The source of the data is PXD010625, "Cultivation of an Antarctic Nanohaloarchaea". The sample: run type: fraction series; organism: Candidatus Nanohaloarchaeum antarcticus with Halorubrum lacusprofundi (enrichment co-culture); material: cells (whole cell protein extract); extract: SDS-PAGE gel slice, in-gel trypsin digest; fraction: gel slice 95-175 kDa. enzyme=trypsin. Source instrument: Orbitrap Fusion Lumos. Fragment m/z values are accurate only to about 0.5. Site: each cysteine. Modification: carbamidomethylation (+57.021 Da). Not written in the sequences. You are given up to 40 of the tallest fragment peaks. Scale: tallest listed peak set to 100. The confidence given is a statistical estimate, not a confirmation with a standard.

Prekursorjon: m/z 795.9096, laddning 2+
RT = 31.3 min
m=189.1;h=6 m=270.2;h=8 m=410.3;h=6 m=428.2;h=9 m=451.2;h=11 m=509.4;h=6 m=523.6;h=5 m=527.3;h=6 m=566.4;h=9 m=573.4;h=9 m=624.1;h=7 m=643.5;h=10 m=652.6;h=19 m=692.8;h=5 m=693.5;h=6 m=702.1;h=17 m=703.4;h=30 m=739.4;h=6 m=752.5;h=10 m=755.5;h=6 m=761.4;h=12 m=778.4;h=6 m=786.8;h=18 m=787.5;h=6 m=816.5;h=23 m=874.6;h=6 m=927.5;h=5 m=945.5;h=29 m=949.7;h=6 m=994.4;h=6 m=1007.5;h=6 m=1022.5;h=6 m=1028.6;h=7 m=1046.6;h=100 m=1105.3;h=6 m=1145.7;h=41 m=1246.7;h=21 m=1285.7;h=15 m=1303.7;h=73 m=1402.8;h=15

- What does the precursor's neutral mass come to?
  1589.805 Da; that is (m/z − 1.00728) times 2.

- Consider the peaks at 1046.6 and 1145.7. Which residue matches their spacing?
  The spacing of 99.1 matches valine (V), whose residue mass is 99.1.

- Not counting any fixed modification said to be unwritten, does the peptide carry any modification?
  None to report.

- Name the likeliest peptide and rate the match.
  {"STVGTVTELHDYLR": "99%"}

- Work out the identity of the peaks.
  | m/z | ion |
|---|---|
| 451.2 | y_3 |
| 566.4 | y_4 |
| 703.4 | y_5 |
| 816.5 | y_6 |
| 945.5 | y_7 |
| 1046.6 | y_8 |
| 1145.7 | y_9 |
| 573.4 | y_9^2 |
| 1246.7 | y_10 |
| 624.1 | y_10^2 |
| 1303.7 | y_11 |
| 1402.8 | y_12 |
| 702.1 | y_12^2 |
| 752.5 | y_13^2 |
| 189.1 | b_2 |
| 927.5 | y_7-H2O |
| 1028.6 | y_8-H2O |
| 270.2 | b_3-H2O |
| 428.2 | b_5-H2O |
| 527.3 | b_6-H2O |
| 1007.5 | b_10-H2O |
| 643.5 | y_11-H2O^2 or b_12-H2O^2 |
| 652.6 | y_11^2 or b_12^2 |
| 1285.7 | y_11-H2O or b_12-H2O |
| 786.8 | precursor-H2O^2 |

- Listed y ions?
  y3, y4, y5, y6, y7, y8, y9, y10, y11, y12 and y13.

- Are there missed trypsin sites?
  None present.

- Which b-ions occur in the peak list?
  b2.